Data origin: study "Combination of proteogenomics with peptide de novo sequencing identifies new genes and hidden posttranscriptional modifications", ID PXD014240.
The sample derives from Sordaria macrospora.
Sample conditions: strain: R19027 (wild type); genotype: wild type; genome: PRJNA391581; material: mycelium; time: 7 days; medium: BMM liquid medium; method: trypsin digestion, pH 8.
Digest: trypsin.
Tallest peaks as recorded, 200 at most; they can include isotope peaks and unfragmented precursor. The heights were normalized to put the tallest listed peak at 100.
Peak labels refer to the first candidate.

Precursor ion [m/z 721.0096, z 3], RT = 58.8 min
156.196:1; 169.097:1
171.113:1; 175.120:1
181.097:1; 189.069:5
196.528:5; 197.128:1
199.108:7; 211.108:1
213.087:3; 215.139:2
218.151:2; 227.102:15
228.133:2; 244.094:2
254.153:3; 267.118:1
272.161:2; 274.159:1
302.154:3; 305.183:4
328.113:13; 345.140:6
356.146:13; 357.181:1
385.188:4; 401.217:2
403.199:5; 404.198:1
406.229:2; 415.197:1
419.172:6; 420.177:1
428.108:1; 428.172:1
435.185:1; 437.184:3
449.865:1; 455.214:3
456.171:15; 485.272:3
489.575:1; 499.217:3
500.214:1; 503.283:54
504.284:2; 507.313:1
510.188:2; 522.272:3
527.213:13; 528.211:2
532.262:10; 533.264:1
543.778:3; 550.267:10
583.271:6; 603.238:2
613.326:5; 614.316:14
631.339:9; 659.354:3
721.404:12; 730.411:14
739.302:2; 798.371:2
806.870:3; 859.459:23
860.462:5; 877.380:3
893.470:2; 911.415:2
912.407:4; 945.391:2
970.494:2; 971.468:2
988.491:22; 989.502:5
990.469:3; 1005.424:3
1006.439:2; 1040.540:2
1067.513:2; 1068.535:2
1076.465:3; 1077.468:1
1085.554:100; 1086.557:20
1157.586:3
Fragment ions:
y2+ +AK: 218.151
y3+ +S: 305.183
y4+ +T: 406.229
y5+ +P: 503.283
y6+ +Q: 631.339
y7+ +V: 730.411
y8+ +E: 859.459
y9+ +E: 988.491
y10+ +P: 1085.554
b2+ +MG: 189.069
b3+ +I: 302.154
b4+ +T: 403.199
b5+ +F: 550.267
b8+ +PDD: 877.380
b9+ +Q: 1005.424
b10+ +A: 1076.465
y5-H2O+: 485.272
y6-H2O+: 613.326
y6-NH3+: 614.316
y9-H2O+: 970.494
y9-NH3+: 971.468
y10-NH3+: 1068.535
b4-H2O+: 385.188
b5-H2O+: 532.262
a3+: 274.159
a5+: 522.272
AP internal: 169.097
GI internal: 171.113
PT-H2O internal: 181.097
IT-H2O internal: 197.128
PT internal: 199.108
PD internal: 213.087
IT internal: 215.139
PE internal: 227.102
VQ internal: 228.133
DQ internal: 244.094
GIT internal: 272.161
PDD internal: 328.113
PEE internal: 356.146
PEEV internal: 455.214
PDDQ internal: 456.171
PDDQA internal: 527.213
PEEVQ internal: 583.271
y5+ 13C: 504.284
PDDQA internal 13C: 528.211
b5-H2O+ 13C: 533.264
y8+ 13C: 860.462
y9+ 13C: 989.502
b10+ 13C: 1077.468
y10+ 13C: 1086.557
Sequences that fit:
* MGITFPDDQAPEEVQPTSAK - 0.99
Mods: none
Formula: C93H145N23O34S
Mass error: +1.1 ppm
Bonds covered: 15 of 19
Source protein: Uncharacterized protein (SMACR_00141, A0A8S8ZJ23)
Taxon: Sordaria macrospora
Precursor neutral mass: 2160.007 Da
Stretches of unproven order: M1-G2, P6-D8, A19-K20